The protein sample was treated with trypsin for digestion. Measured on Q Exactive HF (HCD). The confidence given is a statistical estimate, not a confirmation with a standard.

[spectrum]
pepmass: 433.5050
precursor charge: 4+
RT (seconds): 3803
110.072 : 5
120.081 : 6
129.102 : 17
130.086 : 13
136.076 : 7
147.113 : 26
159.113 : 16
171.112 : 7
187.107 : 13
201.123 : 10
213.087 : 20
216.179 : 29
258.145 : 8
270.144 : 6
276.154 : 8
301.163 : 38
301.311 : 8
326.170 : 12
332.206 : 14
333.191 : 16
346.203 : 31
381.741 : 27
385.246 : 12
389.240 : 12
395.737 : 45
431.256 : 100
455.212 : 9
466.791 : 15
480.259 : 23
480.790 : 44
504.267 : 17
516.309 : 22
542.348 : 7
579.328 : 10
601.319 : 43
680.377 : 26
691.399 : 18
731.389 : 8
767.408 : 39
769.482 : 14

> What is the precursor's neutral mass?
1729.991 Da; that is (m/z − 1.00728) times 4.

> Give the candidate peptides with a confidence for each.
LGRLNHVAVAVPDLEK 0.99

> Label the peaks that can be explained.
ion	m/z
y1	147.11
y2	276.15
y3	389.24
y4	504.27
y5	601.32
y5 2+	301.16
b2	171.11
b6	691.40
b6 2+	346.20
b7 2+	395.74
b8 2+	431.26
b9 2+	480.79
b10 2+	516.31
y1-H2O	129.10
y1-NH3	130.09
y2-H2O	258.15
internal PD	213.09
internal PDL	326.17
internal PDLE	455.21
imm. H	110.07

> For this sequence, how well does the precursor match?
+4.0 ppm, based on a calculated m/z of 433.5033.

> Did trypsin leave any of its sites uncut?
1; cleavage was missed after R3.

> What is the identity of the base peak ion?
The signal at m/z 431.256 corresponds to b8 2+, namely the first 8 residues (LGRLNHVA), charge 2+.